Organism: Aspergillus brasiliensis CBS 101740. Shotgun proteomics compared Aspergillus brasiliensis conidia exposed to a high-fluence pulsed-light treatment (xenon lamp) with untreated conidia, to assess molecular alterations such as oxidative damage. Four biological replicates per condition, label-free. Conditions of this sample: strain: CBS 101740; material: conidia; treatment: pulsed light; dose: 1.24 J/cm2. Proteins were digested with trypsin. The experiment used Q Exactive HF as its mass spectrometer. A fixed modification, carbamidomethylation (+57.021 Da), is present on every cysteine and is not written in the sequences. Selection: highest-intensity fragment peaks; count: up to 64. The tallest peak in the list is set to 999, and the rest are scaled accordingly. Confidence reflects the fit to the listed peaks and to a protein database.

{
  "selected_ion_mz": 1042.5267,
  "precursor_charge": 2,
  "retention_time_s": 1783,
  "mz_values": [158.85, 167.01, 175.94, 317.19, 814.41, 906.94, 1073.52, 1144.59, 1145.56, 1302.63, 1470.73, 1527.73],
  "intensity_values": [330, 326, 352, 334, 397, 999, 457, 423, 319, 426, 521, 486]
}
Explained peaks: y3+ +AAR = 317.19; y8+ = 814.41; y11+ +STA = 1073.52; y12+ +A = 1144.59; y14+ +GT = 1302.63; y16+ +PA = 1470.73; y17+ +G = 1527.73; y20++ +PTS = 906.94
Plausible peptides:
1) ASLPTSGPAGTASTASGPQQAAR, good, 90%
PTMs: none; Molecular formula: C85H142N28O33; Intensity explained: 75%; Cleavages seen: 8 of 22; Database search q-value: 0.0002; Organism: Aspergillus brasiliensis; Measured neutral mass: 2083.039 Da; Order not shown by the fragments: A1-L3, P4-S6, P8-A9, G10-T11, S13-A15, S16-Q20, A21-R23